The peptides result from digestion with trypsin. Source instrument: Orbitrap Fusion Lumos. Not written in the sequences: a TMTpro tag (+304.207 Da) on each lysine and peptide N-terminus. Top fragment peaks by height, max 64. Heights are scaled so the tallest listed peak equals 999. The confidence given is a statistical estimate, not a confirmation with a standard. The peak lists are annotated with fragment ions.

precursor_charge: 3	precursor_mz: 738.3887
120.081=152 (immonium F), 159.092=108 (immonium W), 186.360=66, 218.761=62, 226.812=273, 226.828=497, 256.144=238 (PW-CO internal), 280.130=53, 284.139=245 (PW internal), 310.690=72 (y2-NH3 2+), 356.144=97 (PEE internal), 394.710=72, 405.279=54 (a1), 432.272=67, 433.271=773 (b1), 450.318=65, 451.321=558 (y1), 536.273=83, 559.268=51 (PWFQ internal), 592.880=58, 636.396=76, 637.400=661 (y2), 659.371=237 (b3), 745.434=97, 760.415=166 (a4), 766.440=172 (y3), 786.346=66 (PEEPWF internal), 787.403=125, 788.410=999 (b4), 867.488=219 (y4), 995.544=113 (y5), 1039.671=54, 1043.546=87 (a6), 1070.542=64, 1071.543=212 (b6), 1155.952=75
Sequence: QPEEPWFQTEWK
ID confidence: 99%
Other contenders: n/a
Calculated monoisotopic mass: 2212.1450 Da
Error: -0.3 ppm
Share of listed intensity explained: 75%
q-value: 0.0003
Observed mass: 2212.144 Da